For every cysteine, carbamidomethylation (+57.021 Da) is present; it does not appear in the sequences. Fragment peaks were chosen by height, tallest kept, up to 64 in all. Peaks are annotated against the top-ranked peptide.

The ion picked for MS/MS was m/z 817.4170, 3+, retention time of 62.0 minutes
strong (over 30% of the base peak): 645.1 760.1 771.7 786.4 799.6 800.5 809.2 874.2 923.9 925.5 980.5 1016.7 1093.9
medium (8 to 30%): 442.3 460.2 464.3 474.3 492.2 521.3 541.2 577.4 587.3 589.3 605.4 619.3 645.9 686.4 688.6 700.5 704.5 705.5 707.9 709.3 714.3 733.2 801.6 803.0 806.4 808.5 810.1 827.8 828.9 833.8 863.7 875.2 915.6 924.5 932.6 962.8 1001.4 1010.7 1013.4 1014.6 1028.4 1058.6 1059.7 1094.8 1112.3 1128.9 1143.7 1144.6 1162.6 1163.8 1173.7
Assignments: y12++ = 645.1; y14++ = 760.1; y15++ = 809.2; y16++ = 874.2; y17++ = 923.9; y18++ = 980.5; y21++ = 1093.9; b5 = 492.2; b6 = 605.4; b7 = 704.5; b9 = 932.6; b11 = 1162.6; b16++ = 771.7; b5-H2O = 474.3; b11 isotope = 1163.8
Hits:
1) YTGGILVEVTEPPAGGMPYKQDK, fairly confident, 90%
Modifications: none; Chemical formula: C110H172N26O35S; Monoisotopic mass: 2449.2199 Da; Error: +3.8 ppm; Explained intensity: 39%; Bond coverage: 8 of 22; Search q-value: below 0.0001; From protein: Methylmalonyl-CoA epimerase (H641_01898, U1FEA6); Organism: Cutibacterium granulosum; Neutral mass: 2449.229 Da; Order taken from the database: Y1-T2, G3-I5, T10-E11, P12-G16, M17-K23

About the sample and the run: The specimen is from Cutibacterium granulosum DSM 20700. Proteins were proteolysed with trypsin. The peptide ions were fragmented by CID; the mass spectrometer was Orbitrap Fusion Lumos. Expect fragment mass errors of up to 0.5 m/z.